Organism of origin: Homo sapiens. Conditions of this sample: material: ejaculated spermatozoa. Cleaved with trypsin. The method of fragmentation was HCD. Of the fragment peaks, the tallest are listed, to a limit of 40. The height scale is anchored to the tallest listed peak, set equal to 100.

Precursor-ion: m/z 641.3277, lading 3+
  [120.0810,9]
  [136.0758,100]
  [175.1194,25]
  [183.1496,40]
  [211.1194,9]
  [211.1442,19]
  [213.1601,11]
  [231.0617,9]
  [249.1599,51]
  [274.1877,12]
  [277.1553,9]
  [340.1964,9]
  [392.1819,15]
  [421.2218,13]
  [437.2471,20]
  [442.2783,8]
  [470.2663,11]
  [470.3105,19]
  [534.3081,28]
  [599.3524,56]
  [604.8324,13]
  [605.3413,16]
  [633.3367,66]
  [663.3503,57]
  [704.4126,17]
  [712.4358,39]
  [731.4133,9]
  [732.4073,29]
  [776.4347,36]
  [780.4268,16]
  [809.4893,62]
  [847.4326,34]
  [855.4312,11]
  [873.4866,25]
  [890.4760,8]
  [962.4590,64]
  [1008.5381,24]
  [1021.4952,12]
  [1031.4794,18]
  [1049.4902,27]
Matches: {"ARELYVDDSPLELM(+15.99)VR": "almost certain, 99%"}
Modified residues: oxidation on M14 | Elemental formula: C83H136N22O28S | Theoretical neutral mass: 1920.9615 Da | Mass error: -0.1 ppm | Share of listed intensity explained: 86% | Cleavages seen: 11 of 15 | Protein match: Nuclear pore membrane glycoprotein 210-like (NUP210L, Q5VU65) | Location: 137-152 | Order not shown by the fragments: A1-Y5
Ions assigned:
  [120.0810,9] "unknown"
  [136.0758,100] "imm Y"
  [175.1194,25] "y1+"
  [183.1496,40] "int(PL-CO)"
  [211.1194,9] "b2-NH3+"
  [211.1442,19] "int(PL)"
  [213.1601,11] "unknown"
  [231.0617,9] "int(DD)"
  [249.1599,51] "int(LY-CO)"
  [274.1877,12] "y2+"
  [277.1553,9] "int(LY)"
  [340.1964,9] "unknown"
  [392.1819,15] "unknown"
  [421.2218,13] "y3+"
  [437.2471,20] "y7++"
  [442.2783,8] "unknown"
  [470.2663,11] "unknown"
  [470.3105,19] "y4-CH4SO+"
  [534.3081,28] "y4+"
  [599.3524,56] "y5-CH4SO+"
  [604.8324,13] "unknown"
  [605.3413,16] "a5+"
  [633.3367,66] "b5+"
  [663.3503,57] "y5+"
  [704.4126,17] "a6+"
  [712.4358,39] "y6-CH4SO+"
  [731.4133,9] "unknown"
  [732.4073,29] "b6+"
  [776.4347,36] "y6+"
  [780.4268,16] "unknown"
  [809.4893,62] "y7-CH4SO+"
  [847.4326,34] "b7+"
  [855.4312,11] "unknown"
  [873.4866,25] "y7+"
  [890.4760,8] "unknown"
  [962.4590,64] "b8+"
  [1008.5381,24] "unknown"
  [1021.4952,12] "a9+"
  [1031.4794,18] "b9-H2O+"
  [1049.4902,27] "b9+"